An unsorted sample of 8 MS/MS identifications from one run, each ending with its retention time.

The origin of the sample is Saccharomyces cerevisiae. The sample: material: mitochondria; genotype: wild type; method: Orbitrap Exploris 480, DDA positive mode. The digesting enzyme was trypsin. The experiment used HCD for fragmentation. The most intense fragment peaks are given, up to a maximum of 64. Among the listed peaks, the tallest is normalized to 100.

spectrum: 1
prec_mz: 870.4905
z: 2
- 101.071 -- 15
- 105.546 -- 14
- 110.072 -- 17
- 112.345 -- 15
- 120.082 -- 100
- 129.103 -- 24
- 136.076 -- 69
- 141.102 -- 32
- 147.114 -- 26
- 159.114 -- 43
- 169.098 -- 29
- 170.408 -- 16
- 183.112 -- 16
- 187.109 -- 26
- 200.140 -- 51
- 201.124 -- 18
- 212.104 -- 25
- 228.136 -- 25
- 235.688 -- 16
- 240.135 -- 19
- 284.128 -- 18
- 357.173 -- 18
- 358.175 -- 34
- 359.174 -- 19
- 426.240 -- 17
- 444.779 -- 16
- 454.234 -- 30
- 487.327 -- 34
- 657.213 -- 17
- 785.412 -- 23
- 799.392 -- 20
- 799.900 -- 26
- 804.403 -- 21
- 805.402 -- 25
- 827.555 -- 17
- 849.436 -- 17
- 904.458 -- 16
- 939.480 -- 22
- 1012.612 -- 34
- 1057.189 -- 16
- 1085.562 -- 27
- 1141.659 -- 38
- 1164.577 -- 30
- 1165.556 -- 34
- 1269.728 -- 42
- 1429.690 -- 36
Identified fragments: 147.114 [y1], 487.327 [y4], 1012.612 [y9], 1141.659 [y10], 1269.728 [y11], 187.109 [b2], 358.175 [b4], 799.392 [b8], 129.103 [y1-H2O], 169.098 [b2-H2O], 454.234 [b5-NH3], 159.114 [a2], 101.071 [immonium Q]
Ranking:
1. SVGNIQEANNLLNIIK (firm, 99%)
Retention time: 72.6 min

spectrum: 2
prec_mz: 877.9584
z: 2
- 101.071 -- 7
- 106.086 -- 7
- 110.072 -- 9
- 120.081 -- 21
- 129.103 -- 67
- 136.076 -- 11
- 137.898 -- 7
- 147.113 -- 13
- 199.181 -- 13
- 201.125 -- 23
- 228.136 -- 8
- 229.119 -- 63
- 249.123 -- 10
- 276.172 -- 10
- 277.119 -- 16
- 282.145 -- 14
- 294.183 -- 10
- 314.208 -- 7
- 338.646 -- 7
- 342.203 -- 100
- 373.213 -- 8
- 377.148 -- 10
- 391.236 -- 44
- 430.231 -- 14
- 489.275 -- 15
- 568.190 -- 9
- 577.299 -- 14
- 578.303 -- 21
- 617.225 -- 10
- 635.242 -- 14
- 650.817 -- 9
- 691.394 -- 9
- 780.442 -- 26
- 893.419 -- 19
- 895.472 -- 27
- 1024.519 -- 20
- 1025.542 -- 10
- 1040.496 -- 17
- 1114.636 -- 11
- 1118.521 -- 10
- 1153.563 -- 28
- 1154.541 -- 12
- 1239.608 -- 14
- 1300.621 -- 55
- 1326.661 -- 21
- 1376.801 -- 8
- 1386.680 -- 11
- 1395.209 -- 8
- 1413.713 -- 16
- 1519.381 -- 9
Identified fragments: 147.113 [y1], 294.183 [y2], 391.236 [y3], 780.442 [y6], 895.472 [y7], 1024.519 [y8], 1153.563 [y9], 1300.621 [y10], 650.817 [y10^2+], 1413.713 [y11], 229.119 [b2], 342.203 [b3], 129.103 [y1-H2O], 276.172 [y2-H2O], 201.125 [a2], 314.208 [a3], 249.123 [internal FE-CO], 277.119 [internal FE], 377.148 [internal N(deam)NF], 489.275 [internal DLLF], 120.081 [immonium F]
Ranking:
1. IDLLFEEN(deam)NFKPFK (good, 95%)
Retention time: 68.6 min

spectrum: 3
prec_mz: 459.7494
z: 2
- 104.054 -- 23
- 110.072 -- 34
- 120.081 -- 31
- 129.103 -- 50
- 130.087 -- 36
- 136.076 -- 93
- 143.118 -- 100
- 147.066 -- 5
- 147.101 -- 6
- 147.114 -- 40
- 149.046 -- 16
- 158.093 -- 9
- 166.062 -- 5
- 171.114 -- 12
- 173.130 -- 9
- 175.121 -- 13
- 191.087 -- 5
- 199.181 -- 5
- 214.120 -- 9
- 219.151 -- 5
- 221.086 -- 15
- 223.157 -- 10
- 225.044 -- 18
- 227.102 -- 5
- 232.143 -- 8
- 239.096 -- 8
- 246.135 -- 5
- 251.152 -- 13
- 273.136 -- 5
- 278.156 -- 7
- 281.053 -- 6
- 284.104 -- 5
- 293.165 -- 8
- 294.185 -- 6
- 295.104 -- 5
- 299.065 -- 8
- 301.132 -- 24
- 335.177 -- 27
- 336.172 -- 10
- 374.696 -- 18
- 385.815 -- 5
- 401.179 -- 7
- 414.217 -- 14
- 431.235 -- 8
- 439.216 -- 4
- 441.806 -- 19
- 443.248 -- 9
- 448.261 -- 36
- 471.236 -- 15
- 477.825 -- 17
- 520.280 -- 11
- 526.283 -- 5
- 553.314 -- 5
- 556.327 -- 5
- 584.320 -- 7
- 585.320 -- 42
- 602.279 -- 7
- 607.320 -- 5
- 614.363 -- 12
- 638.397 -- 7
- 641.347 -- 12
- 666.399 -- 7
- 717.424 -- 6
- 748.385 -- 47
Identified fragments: 147.114 [y1], 278.156 [y2], 335.177 [y3], 448.261 [y4], 585.320 [y5], 293.165 [y5^2+], 748.385 [y6], 374.696 [y6^2+], 431.235 [y7^2+], 171.114 [b2], 471.236 [b4], 584.320 [b5], 641.347 [b6], 129.103 [y1-H2O], 130.087 [y1-NH3], 143.118 [a2], 556.327 [a5], 223.157 [internal HL-CO], 251.152 [internal HL], 273.136 [internal YH-CO], 301.132 [internal YH], 414.217 [internal LYH], 439.216 [internal HLGM], 104.054 [immonium M], 110.072 [immonium H], 136.076 [immonium Y]
Ranking:
1. GLYHLGMK (firm, 99%)
Retention time: 37.9 min

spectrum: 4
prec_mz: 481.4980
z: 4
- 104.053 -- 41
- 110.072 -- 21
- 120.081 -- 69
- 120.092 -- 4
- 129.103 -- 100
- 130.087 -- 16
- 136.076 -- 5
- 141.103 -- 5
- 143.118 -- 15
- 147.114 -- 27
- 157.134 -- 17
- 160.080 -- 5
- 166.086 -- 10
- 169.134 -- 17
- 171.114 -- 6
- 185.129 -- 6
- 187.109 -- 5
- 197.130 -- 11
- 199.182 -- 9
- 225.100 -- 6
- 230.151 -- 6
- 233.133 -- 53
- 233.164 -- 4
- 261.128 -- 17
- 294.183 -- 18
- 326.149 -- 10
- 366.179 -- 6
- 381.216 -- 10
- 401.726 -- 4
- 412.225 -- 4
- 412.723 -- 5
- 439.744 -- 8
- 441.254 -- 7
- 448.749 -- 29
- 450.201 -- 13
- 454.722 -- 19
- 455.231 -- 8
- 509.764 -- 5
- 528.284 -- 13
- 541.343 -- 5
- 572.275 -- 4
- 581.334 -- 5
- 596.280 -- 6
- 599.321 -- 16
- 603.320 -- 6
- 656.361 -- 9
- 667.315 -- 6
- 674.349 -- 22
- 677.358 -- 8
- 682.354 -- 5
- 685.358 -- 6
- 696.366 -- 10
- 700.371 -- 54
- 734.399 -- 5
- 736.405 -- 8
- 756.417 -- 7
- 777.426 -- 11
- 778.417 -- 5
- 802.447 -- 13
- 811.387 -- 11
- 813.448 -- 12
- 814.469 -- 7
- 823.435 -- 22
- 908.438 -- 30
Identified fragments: 147.114 [y1], 294.183 [y2], 381.216 [y3], 581.334 [y5], 696.366 [y6], 811.387 [y7], 908.438 [y8], 454.722 [y8^2+], 677.358 [y12^2+], 129.103 [y1-H2O], 130.087 [y1-NH3], 509.764 [y9-H2O^2+], 326.149 [internal TSH], 104.053 [immonium M], 110.072 [immonium H], 120.081 [immonium F]
Ranking:
1. MTSHLFGLKPN(deam)DTVSFK (firm, 98%)
Retention time: 47.0 min

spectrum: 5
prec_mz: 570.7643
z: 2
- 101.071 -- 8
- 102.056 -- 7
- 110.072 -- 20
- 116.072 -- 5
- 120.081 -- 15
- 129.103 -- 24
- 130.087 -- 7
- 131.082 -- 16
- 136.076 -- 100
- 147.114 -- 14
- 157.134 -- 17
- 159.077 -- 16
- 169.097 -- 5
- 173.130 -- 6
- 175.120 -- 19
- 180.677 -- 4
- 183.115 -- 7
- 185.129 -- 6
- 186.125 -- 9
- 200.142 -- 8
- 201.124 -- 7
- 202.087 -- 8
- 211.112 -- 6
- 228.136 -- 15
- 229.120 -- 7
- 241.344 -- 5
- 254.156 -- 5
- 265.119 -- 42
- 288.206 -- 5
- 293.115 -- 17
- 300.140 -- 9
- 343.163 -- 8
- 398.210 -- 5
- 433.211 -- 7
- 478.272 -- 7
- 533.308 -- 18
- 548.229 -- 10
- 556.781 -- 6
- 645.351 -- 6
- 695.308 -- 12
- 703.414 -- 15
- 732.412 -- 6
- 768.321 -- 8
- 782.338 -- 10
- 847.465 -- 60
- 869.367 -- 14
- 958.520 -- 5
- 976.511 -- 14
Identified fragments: 147.114 [y1], 433.211 [y4], 548.229 [y5], 695.308 [y6], 782.338 [y7], 869.367 [y8], 159.077 [b2], 129.103 [y1-H2O], 130.087 [y1-NH3], 254.156 [b3-H2O], 131.082 [a2], 120.081 [immonium F]
Ranking:
1. SALSSFN(deam)GDNK (good, 95%)
Retention time: 23.5 min

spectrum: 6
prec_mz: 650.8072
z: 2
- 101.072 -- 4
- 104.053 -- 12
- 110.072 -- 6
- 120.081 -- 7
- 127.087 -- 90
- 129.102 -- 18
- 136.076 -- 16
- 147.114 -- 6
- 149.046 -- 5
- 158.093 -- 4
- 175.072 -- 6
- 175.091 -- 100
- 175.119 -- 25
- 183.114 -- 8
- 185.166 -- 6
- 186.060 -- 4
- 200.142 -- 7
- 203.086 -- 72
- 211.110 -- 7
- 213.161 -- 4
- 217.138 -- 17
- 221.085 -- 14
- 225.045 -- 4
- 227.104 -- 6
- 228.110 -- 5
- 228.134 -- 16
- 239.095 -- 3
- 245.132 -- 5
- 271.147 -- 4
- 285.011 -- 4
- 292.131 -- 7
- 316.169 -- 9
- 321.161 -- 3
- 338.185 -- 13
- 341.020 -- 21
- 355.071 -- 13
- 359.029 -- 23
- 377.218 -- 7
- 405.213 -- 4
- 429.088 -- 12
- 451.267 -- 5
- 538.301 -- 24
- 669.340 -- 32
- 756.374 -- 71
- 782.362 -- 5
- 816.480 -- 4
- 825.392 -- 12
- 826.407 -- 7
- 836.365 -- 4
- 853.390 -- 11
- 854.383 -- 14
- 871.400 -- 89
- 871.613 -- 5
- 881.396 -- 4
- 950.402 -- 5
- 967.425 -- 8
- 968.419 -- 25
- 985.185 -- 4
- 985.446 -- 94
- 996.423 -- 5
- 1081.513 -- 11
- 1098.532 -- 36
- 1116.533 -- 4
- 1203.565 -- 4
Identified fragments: 175.119 [y1], 338.185 [y2], 451.267 [y3], 538.301 [y4], 669.340 [y5], 756.374 [y6], 871.400 [y7], 985.446 [y8], 1098.532 [y9], 203.086 [b2], 316.169 [b3], 158.093 [y1-NH3], 321.161 [y2-NH3], 853.390 [y7-H2O], 854.383 [y7-NH3], 967.425 [y8-H2O], 968.419 [y8-NH3], 1081.513 [y9-NH3], 175.091 [a2], 200.142 [internal LN-CO], 217.138 [internal ML-CO], 228.134 [internal LN], 245.132 [internal ML], 104.053 [immonium M], 136.076 [immonium Y]
Ranking:
1. AMLNN(deam)SMSLYR (firm, 99%)
Retention time: 45.4 min

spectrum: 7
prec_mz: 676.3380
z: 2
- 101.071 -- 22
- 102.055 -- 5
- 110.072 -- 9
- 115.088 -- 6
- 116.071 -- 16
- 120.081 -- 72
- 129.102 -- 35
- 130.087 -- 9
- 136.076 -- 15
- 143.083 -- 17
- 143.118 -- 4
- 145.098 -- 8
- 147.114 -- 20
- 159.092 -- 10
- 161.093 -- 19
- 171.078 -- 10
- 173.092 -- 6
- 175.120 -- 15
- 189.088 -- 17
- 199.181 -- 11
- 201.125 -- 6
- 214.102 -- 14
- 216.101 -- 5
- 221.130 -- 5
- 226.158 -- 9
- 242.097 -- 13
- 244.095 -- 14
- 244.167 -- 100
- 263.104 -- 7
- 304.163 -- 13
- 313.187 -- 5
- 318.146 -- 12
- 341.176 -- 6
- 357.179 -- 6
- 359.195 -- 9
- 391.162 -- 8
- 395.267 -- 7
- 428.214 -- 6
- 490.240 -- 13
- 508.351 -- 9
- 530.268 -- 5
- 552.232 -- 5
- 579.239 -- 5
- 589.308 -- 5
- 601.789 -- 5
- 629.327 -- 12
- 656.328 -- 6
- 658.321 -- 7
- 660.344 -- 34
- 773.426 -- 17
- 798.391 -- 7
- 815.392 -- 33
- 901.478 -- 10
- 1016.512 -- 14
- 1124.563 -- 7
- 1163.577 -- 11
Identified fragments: 147.114 [y1], 244.167 [y2], 359.195 [y3], 490.240 [y4], 589.308 [y5], 660.344 [y6], 773.426 [y7], 901.478 [y8], 1016.512 [y9], 1163.577 [y10], 189.088 [b2], 579.239 [b5], 129.102 [y1-H2O], 130.087 [y1-NH3], 226.158 [y2-H2O], 171.078 [b2-H2O], 318.146 [b3-H2O], 161.093 [a2], 216.101 [internal N(deam)Q-CO], 244.095 [internal N(deam)Q], 263.104 [internal FN(deam)], 313.187 [internal QIA], 357.179 [internal N(deam)QI], 391.162 [internal FN(deam)Q], 428.214 [internal N(deam)QIA], 101.071 [immonium Q], 120.081 [immonium F]
Ranking:
1. STFN(deam)QIAVMDPK (firm, 98%)
Retention time: 48.9 min

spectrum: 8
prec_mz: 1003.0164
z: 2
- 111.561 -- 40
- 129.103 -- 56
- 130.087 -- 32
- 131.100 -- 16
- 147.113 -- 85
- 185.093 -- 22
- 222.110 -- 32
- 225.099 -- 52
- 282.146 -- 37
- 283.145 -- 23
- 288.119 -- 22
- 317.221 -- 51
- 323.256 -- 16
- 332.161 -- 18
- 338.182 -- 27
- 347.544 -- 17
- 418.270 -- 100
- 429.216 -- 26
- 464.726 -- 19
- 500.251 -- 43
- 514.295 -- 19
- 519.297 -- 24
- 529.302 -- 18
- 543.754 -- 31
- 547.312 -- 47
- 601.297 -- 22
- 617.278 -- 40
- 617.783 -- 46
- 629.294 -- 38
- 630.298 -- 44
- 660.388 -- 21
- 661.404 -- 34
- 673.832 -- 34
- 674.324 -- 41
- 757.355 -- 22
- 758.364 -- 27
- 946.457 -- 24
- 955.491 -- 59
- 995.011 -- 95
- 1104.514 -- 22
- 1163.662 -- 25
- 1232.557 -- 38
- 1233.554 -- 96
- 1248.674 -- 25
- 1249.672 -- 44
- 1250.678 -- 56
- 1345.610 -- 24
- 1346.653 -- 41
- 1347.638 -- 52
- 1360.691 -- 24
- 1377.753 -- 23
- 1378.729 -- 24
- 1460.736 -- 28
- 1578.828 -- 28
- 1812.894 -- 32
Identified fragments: 147.113 [y1], 317.221 [y3], 418.270 [y4], 547.312 [y5], 660.388 [y6], 1248.674 [y12], 282.146 [b3], 429.216 [b4], 500.251 [b5], 629.294 [b6], 757.355 [b7], 1232.557 [b12], 129.103 [y1-H2O], 130.087 [y1-NH3], 529.302 [y5-H2O], 601.297 [a6], 288.119 [internal SAE], 332.161 [internal PSF]
Ranking:
1. PPSFAEQSTSAEILETGIK (firm, 99%)
Retention time: 57.3 min